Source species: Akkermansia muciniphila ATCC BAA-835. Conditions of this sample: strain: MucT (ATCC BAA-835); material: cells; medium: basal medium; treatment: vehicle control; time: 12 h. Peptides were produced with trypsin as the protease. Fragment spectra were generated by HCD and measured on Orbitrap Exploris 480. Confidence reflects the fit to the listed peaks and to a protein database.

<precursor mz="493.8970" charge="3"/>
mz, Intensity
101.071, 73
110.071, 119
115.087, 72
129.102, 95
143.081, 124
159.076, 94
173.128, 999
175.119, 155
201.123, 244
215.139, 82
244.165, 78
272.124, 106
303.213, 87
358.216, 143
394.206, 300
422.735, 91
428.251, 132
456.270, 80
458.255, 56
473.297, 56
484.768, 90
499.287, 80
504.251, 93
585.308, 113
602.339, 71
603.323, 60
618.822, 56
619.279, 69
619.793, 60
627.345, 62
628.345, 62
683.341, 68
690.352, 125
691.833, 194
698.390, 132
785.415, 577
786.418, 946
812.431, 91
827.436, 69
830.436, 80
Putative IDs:
  LETSSYEHDDKR: 90%
PTMs: none | Precursor error: +3.7 ppm | Bonds covered: 3 of 11 | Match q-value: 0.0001 | From protein: Glycosyl transferase family 11 (Amuc_0942, B2UQN9) | Protein positions: 29-40 | Organism: Akkermansia muciniphila | Observed mass: 1478.669 Da | Residues whose order the peaks leave open: L1-E2, T3-D10
Interpreted peaks: immonium H 110.07, y1 175.12, a2 215.14, y2 303.21, y10++ 619.28
Probable second peptide in the scan: TVSAQAPSPK/2 at m/z 493.27, with b2 201.12, y2 244.17, y4 428.25, y5 499.29, y6 627.35, y8 785.42